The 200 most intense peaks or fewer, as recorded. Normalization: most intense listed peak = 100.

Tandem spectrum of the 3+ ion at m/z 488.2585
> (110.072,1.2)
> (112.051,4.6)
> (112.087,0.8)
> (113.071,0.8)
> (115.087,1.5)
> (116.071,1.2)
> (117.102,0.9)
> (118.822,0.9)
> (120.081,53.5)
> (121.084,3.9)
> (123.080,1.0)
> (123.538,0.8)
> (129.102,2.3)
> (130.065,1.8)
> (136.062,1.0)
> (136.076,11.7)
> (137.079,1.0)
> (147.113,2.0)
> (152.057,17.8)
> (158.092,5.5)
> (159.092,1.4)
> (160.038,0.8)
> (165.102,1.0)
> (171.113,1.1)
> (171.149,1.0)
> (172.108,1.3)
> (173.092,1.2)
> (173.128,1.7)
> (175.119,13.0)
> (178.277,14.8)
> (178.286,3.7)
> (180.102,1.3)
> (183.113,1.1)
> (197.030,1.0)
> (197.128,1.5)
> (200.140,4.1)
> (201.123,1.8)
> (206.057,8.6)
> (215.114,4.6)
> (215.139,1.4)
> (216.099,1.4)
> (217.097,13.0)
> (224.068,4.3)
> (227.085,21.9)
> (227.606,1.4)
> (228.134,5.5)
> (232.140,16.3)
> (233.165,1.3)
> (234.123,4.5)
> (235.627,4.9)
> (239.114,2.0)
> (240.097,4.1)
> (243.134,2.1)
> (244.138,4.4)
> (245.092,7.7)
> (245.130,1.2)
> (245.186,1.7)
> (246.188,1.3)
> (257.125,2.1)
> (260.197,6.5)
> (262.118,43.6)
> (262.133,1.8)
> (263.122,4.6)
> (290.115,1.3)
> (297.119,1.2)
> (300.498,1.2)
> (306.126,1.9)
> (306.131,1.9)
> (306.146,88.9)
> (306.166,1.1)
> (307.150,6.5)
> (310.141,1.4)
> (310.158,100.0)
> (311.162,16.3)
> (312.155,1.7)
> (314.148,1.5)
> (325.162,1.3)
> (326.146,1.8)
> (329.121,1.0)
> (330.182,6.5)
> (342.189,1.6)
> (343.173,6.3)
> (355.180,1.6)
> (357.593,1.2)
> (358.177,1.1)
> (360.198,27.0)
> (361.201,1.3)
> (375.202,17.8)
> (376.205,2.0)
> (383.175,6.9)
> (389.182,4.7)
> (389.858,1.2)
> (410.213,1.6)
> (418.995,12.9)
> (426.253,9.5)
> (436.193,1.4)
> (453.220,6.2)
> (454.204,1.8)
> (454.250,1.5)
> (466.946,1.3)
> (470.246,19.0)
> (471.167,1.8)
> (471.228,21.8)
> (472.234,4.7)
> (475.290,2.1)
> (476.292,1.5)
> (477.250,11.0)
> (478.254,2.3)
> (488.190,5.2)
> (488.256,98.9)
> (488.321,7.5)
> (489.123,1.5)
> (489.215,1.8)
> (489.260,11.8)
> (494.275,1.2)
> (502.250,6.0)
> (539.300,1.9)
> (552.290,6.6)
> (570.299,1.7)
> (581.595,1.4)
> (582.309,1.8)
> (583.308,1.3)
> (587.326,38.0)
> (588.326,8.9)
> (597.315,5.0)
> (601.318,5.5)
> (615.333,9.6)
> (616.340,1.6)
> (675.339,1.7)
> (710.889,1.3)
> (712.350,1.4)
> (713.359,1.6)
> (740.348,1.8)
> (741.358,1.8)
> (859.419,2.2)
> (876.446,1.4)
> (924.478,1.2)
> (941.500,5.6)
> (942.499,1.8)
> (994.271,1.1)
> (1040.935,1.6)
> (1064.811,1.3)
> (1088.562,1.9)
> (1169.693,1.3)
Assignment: FNLFK(bio)VQQGR (prob. 0.90)
Molecular formula: C67H103N19O16S
Calculated mass: 1461.7551 Da
Precursor mass error: -1.0 ppm
Explained intensity: 45%
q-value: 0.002
Residues whose order the peaks leave open: F1-N2, V6-Q7
Annotation: y1 +R (175.12), y2 +G (232.14), y3 +Q (360.20), y5 +VQ (587.33), y6 +K(bio) (941.50), y7 +F (1088.56), b2 +FN (262.12), b3 +L (375.20), b5 +FK(bio) (876.45), b7^2 +VQ (552.29), y1-NH3 (158.09), y2-NH3 (215.11), y3-H2O (342.19), y3-NH3 (343.17), y4-H2O (470.25), y4-NH3 (471.23), y5-NH3 (570.30), y6-NH3 (924.48), b2-NH3 (245.09), b3-NH3 (358.18), b5-NH3 (859.42), a2 (234.12), parent^3 (488.26), internal-QQG (314.15), internal-K(bio)VQ (582.31), internal-FK(bio)V (601.32), internal-LFK(bio) (615.33), immonium R-NH3 (112.09), immonium F (120.08), immonium F iso1 (121.08), b2 iso1 (263.12), y3 iso1 (361.20), b3 iso1 (376.21), y4-NH3 iso1 (472.23), internal-K(bio)VQ iso1 (583.31), y5 iso1 (588.33), internal-LFK(bio) iso1 (616.34), y6 iso1 (942.50)

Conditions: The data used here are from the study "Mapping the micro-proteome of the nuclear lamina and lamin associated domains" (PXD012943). The sample analysed here came from Mus musculus. Proximity labelling (BioID with BioSITe peptide enrichment) in mouse fibroblasts maps proteins at the nuclear lamina and lamin-associated domains (LADs). Cells expressing BirA-m6A-tracer with DD-Dam-LMNB1 were grown with or without shield-1 ligand, and compared with LAP2β-BioID and BirA-m6A-tracer-only controls. Cleavage enzyme: trypsin. Fragment spectra were generated by HCD and measured on LTQ Orbitrap.